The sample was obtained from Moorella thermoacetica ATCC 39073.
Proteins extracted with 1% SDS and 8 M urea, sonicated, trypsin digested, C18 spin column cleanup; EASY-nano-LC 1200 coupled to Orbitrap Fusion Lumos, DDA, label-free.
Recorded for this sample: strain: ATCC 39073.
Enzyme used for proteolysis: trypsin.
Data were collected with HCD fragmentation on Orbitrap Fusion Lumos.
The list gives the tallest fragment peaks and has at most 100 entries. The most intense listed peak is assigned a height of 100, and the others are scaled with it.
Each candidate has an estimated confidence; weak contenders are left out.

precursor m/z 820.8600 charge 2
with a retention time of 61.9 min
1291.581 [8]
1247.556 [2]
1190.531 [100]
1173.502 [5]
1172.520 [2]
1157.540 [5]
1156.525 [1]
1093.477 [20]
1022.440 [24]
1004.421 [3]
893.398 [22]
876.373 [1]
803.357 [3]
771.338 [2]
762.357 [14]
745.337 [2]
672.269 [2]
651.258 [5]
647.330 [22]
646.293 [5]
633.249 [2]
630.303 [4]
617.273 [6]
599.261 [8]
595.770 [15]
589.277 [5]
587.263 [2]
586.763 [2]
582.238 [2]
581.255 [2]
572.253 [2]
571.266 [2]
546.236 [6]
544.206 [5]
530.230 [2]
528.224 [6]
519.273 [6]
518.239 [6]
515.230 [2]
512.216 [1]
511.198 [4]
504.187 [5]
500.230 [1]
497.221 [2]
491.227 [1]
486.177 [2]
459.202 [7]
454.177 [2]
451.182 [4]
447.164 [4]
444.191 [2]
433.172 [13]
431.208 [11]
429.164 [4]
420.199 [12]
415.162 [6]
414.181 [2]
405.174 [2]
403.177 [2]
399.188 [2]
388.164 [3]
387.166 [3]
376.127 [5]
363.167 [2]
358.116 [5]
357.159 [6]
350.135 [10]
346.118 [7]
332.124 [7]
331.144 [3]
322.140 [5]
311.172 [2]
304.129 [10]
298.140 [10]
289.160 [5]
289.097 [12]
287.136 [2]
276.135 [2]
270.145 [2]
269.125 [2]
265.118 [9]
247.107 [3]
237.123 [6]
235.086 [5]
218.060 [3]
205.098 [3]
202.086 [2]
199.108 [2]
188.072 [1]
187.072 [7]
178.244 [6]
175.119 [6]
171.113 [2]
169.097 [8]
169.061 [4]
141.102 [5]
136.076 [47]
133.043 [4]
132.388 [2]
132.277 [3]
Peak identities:
  175.119 y1
  289.160 y2
  420.199 y3
  519.273 y4
  647.330 y5
  762.357 y6
  893.398 y7
  1022.440 y8
  1093.477 y9
  1190.531 y10
  595.770 y10(2+)
  1291.581 y11
  646.293 y11(2+)
  187.072 b2
  350.135 b3
  451.182 b4
  403.177 y3-17
  630.303 y5-17
  745.337 y6-17
  876.373 y7-17
  1004.421 y8-18
  1172.520 y10-18
  1173.502 y10-17
  586.763 y10-18(2+)
  169.061 b2-18
  332.124 b3-18
  433.172 b4-18
  530.230 b5-18
  322.140 a3
  141.102 internal PA-28
  169.097 internal PA
  171.113 internal TP-28
  199.108 internal TP
  237.123 internal YT-28
  247.107 internal YT-18
  265.118 internal YT
  270.145 internal TPA
  298.140 internal PAE
  399.188 internal TPAE
  544.206 internal PAEMD
  672.269 internal PAEMDQ
  136.076 immonium Y
  587.263 y10-18(2+) M+1
Possible sequences:
* EGYTPAEMDQVMNR | 99%
Modifications: none
Error: +5.1 ppm
Backbone bonds with an ion: 12 of 13
Stretches of unproven order: E1-G2